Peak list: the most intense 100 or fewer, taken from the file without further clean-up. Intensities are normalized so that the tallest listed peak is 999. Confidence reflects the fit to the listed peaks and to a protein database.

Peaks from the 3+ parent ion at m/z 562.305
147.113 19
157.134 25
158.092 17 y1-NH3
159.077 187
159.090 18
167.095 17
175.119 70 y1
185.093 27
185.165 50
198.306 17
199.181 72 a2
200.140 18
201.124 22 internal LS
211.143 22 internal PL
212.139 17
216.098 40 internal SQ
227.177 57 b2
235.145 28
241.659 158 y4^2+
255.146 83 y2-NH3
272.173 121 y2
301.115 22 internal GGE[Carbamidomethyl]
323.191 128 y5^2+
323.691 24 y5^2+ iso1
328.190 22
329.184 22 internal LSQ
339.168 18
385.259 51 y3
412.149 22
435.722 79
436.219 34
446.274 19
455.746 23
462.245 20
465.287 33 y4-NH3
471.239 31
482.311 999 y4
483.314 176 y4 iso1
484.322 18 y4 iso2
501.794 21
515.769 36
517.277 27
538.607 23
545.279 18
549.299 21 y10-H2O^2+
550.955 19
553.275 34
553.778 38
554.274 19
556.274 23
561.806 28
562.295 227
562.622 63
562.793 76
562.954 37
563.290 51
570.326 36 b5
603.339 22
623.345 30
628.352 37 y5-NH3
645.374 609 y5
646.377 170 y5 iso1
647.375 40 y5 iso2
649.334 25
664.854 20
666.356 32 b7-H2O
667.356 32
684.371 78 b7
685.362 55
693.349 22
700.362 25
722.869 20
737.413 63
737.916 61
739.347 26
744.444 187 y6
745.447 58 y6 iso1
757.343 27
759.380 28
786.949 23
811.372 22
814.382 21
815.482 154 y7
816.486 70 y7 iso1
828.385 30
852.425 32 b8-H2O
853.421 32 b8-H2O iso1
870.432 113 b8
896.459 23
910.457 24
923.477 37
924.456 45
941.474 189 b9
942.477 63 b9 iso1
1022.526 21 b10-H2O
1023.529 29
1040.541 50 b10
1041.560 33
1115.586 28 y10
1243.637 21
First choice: ILSQQGGE[Carbamidomethyl]AVYPLPR, moderate, 70%

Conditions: The sample was sourced from Arabidopsis thaliana. Digestion protease: trypsin.